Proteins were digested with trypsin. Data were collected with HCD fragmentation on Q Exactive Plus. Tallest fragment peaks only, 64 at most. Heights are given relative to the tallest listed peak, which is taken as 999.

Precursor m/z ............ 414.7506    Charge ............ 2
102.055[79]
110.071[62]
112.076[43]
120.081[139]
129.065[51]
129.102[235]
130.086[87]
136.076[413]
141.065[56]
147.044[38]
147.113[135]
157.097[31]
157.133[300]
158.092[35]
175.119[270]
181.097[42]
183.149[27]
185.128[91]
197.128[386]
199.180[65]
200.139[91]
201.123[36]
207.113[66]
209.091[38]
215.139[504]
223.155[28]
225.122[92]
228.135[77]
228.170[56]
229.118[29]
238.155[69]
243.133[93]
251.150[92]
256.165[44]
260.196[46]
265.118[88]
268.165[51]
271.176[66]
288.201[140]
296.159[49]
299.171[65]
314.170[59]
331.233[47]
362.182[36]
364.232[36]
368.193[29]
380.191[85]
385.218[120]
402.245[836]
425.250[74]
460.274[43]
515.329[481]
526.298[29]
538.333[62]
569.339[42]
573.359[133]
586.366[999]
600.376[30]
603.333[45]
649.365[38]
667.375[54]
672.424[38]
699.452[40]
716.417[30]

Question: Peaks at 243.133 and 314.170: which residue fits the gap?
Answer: It works out to 71.037, which fits alanine (A) (residue mass 71.037).

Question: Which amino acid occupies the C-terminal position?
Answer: R (arginine).

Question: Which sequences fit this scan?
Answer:
1. ELAINIR [confident, 99%]

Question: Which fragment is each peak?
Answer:
- a1, 102.055
- internal LA-CO, 157.133
- y1-NH3, 158.092
- y1, 175.119
- internal LA, 185.128
- internal IN-CO, 200.139
- a2, 215.139
- b2-H2O, 225.122
- internal IN, 228.135
- b2, 243.133
- y2-NH3, 271.176
- y2, 288.201
- b3-H2O, 296.159
- internal AIN, 299.171
- b3, 314.170
- y3-NH3, 385.218
- y3, 402.245
- y4, 515.329
- y5-NH3, 569.339
- y5, 586.366
- y6, 699.452

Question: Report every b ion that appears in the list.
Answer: b2 and b3.

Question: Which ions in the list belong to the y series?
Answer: y1, y2, y3, y4, y5 and y6.

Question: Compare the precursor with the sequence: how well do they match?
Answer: Calculation gives m/z 414.7505, hence an error of +0.2 ppm.